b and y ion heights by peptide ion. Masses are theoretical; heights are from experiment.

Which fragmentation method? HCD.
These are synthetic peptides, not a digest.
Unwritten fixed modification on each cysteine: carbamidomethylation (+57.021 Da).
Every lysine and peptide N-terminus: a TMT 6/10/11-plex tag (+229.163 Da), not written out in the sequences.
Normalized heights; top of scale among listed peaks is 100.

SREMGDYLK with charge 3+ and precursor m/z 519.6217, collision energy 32
237.155	3	b(2)²⁺
245.184	1	y(2)²⁺
301.677	4	b(3)²⁺
326.715	2	y(3)²⁺
367.197	2	b(4)²⁺
376.276	31	y(1)
395.708	2	b(5)²⁺
453.221	100	b(6)²⁺
489.360	19	y(2)
534.753	7	b(7)²⁺
591.295	4	b(8)²⁺
652.423	36	y(3)
767.450	2	y(4)
824.472	3	y(5)
905.435	3	b(6)
955.512	1	y(6)

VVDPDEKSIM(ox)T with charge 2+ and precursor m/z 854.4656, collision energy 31
329.239	22	b(1)
428.307	12	b(2)
543.334	100	b(3)
621.361	6	b(7)²⁺
664.877	16	b(8)²⁺
721.419	25	b(9)²⁺
755.414	19	b(5)
794.936	12	b(10)²⁺
824.475	3	y(5)
884.456	6	b(6)
953.518	9	y(6)
1165.597	34	y(8)
1280.624	6	y(9)
1379.693	6	y(10)

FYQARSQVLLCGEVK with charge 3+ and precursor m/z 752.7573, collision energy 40
376.276	100	y(1)
377.239	17	b(1)
448.253	7	b(5)²⁺
475.344	27	y(2)
491.769	4	b(6)²⁺
540.302	13	b(2)
555.798	13	b(7)²⁺
604.387	10	y(3)
605.333	19	b(8)²⁺
661.408	26	y(4)
661.875	15	b(9)²⁺
668.361	21	b(3)
718.417	10	b(10)²⁺
739.398	19	b(4)
759.437	7	y(11)²⁺
798.432	9	b(11)²⁺
821.439	29	y(5)
826.943	6	b(12)²⁺
891.464	15	b(13)²⁺
934.523	18	y(6)
940.517	10	y(14)²⁺
982.531	5	b(6)
1047.607	9	y(7)
1146.675	8	y(8)
1322.742	6	b(9)
1361.766	5	y(10)